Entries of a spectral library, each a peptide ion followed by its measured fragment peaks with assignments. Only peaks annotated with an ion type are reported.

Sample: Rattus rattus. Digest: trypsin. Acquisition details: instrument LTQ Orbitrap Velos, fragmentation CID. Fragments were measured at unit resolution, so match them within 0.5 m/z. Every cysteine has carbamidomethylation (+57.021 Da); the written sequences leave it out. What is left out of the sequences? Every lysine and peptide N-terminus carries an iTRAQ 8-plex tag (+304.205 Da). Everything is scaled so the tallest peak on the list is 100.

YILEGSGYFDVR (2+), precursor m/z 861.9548
m/z 274.26 (72.2) y2
m/z 440.36 (20.7) a1
m/z 468.34 (74.3) b1
m/z 469.34 (12.4) b1 M+1
m/z 553.39 (10.7) a2
m/z 581.44 (48.1) b2
m/z 582.42 (11.6) b2 M+1
m/z 666.65 (5.6) a3
m/z 694.52 (29.2) b3
m/z 695.58 (8.7) b3 M+1
m/z 756.54 (11.1) y6
m/z 757.54 (4.8) y6 M+1
m/z 823.62 (43.5) b4
m/z 824.61 (13.8) b4 M+1
m/z 880.62 (7.2) b5
m/z 881.73 (4.4) b5 M+1
m/z 900.55 (61.8) y8
m/z 901.56 (27.6) y8 M+1
m/z 949.61 (4.4) b6-H2O
m/z 967.66 (8.1) b6
m/z 968.63 (4.3) b6 M+1
m/z 1011.58 (7.0) y9-H2O
m/z 1012.62 (8.0) y9-NH3
m/z 1024.69 (6.6) b7
m/z 1029.56 (41.7) y9
m/z 1030.54 (20.1) y9 M+1
m/z 1142.60 (62.0) y10
m/z 1143.62 (34.2) y10 M+1
m/z 1187.68 (10.6) b8
m/z 1188.67 (5.3) b8 M+1
m/z 1255.63 (68.1) y11
m/z 1256.66 (34.4) y11 M+1
m/z 1334.71 (4.4) b9
m/z 1431.68 (4.1) b10-H2O
m/z 1449.73 (100.0) b10
m/z 1450.72 (74.2) b10 M+1
m/z 1548.73 (4.8) b11
Chance of being right: 99%

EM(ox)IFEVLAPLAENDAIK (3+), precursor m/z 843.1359
m/z 451.37 (51.7) y1
m/z 452.35 (9.1) y1 M+1
m/z 485.91 (8.4) b5^2
m/z 535.40 (26.2) b6^2
m/z 564.43 (23.6) y2
m/z 565.45 (5.7) y2 M+1
m/z 591.95 (24.0) b7^2
m/z 627.36 (12.2) b8^2
m/z 635.50 (13.7) y3
m/z 638.07 (46.9) y9^2
m/z 673.53 (6.9) y10^2
m/z 676.14 (4.4) b9^2
m/z 694.42 (17.0) b3
m/z 695.43 (5.2) b3 M+1
m/z 750.56 (10.1) y4
m/z 864.59 (16.8) y5
m/z 865.60 (5.9) y5 M+1
m/z 970.53 (22.7) b5
m/z 971.55 (8.6) b5 M+1
m/z 976.59 (4.7) y6-NH3
m/z 982.88 (13.6) b15^2
m/z 993.62 (23.8) y6
m/z 994.60 (11.7) y6 M+1
m/z 1039.37 (13.1) b16^2
m/z 1064.65 (12.0) y7
m/z 1065.66 (4.5) y7 M+1
m/z 1069.64 (29.6) b6
m/z 1070.60 (15.2) b6 M+1
m/z 1182.64 (26.1) b7
m/z 1183.64 (15.2) b7 M+1
m/z 1253.65 (100.0) b8
m/z 1254.63 (59.1) b8 M+1
m/z 1274.71 (35.0) y9
m/z 1275.67 (17.7) y9 M+1
Chance of being right: 99%

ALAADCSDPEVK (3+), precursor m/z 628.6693
m/z 376.36 (16.5) b1
m/z 388.91 (100.0) y4^2
m/z 446.28 (8.1) y5^2
m/z 451.38 (87.5) y1
m/z 452.38 (13.1) y1 M+1
m/z 489.39 (24.3) b2
m/z 490.28 (3.8) b2 M+1
m/z 550.42 (43.6) y2
m/z 551.36 (6.4) y2 M+1
m/z 554.92 (16.1) b8^2
m/z 560.38 (22.2) b3
m/z 561.46 (6.2) b3 M+1
m/z 631.37 (13.7) b4
m/z 667.82 (13.2) b10^2
m/z 679.45 (8.0) y3
m/z 717.64 (39.5) b11^2
m/z 746.52 (10.2) b5
m/z 776.52 (70.9) y4
m/z 777.54 (18.2) y4 M+1
m/z 891.65 (6.7) y5
m/z 906.50 (7.0) b6
m/z 993.53 (6.3) b7
m/z 1108.54 (72.1) b8
m/z 1109.54 (32.8) b8 M+1
Chance of being right: 99%

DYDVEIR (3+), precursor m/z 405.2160
m/z 136.06 (8.8) immonium Y
m/z 175.08 (2.9) y1
m/z 258.73 (22.7) y4^2
m/z 288.25 (27.2) y2
m/z 316.28 (8.0) y5^2
m/z 349.66 (13.2) b3^2
m/z 417.31 (100.0) y3
m/z 418.28 (7.8) y3 M+1
m/z 420.28 (48.0) b1
m/z 421.28 (2.3) b1 M+1
m/z 454.88 (8.7) b5-H2O^2
m/z 463.80 (7.0) b5^2
m/z 516.29 (42.7) y4
m/z 517.37 (3.6) y4 M+1
m/z 583.25 (15.4) b2
m/z 584.40 (1.9) b2 M+1
m/z 631.44 (16.4) y5
m/z 680.40 (12.9) b3-H2O
m/z 698.37 (68.3) b3
m/z 699.34 (4.6) b3 M+1
m/z 794.47 (1.8) y6
Chance of being right: 99%

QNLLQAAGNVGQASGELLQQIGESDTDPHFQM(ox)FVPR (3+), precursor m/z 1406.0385
m/z 433.40 (11.3) b1
m/z 518.39 (5.8) y4
m/z 547.26 (5.9) b2
m/z 587.79 (15.6) y9^2
m/z 660.49 (12.3) b3
m/z 773.60 (20.2) b4
m/z 901.61 (23.4) b5
m/z 940.68 (9.8) y7
m/z 972.57 (29.7) b6
m/z 973.69 (13.4) b6 M+1
m/z 1043.61 (32.8) b7
m/z 1044.73 (11.8) b7 M+1
m/z 1100.57 (11.2) b8
m/z 1174.61 (100.0) y9
m/z 1175.61 (81.7) y9 M+1
m/z 1214.65 (22.4) b9
m/z 1215.74 (12.2) b9 M+1
m/z 1313.72 (37.4) b10
m/z 1314.70 (16.7) b10 M+1
m/z 1370.72 (8.0) b11
m/z 1498.95 (11.9) b12
m/z 1499.92 (9.7) b12 M+1
m/z 1522.09 (9.4) b27^2
m/z 1569.83 (17.9) b13
m/z 1570.78 (11.3) b13 M+1
m/z 1592.66 (10.6) y13
m/z 1593.62 (9.3) y13 M+1
m/z 1639.93 (9.7) b14-NH3
m/z 1656.94 (12.9) b14
m/z 1657.86 (8.9) b14 M+1
m/z 1778.80 (22.7) y15
m/z 1779.77 (21.9) y15 M+1
m/z 1842.98 (13.4) b16
m/z 1843.98 (7.2) b16 M+1
m/z 1892.75 (10.7) y35^2
m/z 1956.15 (10.7) b17
m/z 1957.15 (9.3) b17 M+1
m/z 1973.45 (6.5) b34^2
Chance of being right: 99%

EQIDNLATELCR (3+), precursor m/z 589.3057
m/z 175.14 (2.0) y1
m/z 335.27 (10.5) y2
m/z 366.41 (5.6) y6-H2O^2
m/z 375.36 (2.3) y6^2
m/z 434.38 (7.9) b1
m/z 448.35 (20.5) y3
m/z 449.36 (3.2) y3 M+1
m/z 452.94 (8.2) b5^2
m/z 500.51 (5.4) b6-H2O^2
m/z 509.43 (100.0) b6^2
m/z 544.89 (24.9) b7^2
m/z 559.41 (2.9) y4-H2O
m/z 562.33 (14.0) b2
m/z 563.44 (2.3) b2 M+1
m/z 651.15 (19.4) b9-H2O^2
m/z 660.09 (6.2) b9^2
m/z 675.48 (9.7) b3
m/z 676.51 (2.2) b3 M+1
m/z 678.39 (38.8) y5
m/z 679.38 (10.8) y5 M+1
m/z 716.62 (10.5) b10^2
m/z 731.45 (25.8) y6-H2O
m/z 749.46 (35.8) y6
m/z 750.50 (11.2) y6 M+1
m/z 790.49 (7.2) b4
m/z 791.50 (1.5) b4 M+1
m/z 796.72 (10.0) b11^2
m/z 844.47 (2.4) y7-H2O
m/z 904.56 (19.1) b5
m/z 905.57 (6.0) b5 M+1
m/z 958.65 (2.6) y8-H2O
m/z 959.49 (1.4) y8-H2O M+1
m/z 1017.63 (6.3) b6
m/z 1018.76 (2.4) b6 M+1
m/z 1088.59 (2.2) b7
m/z 1089.65 (1.4) b7 M+1
Chance of being right: 99%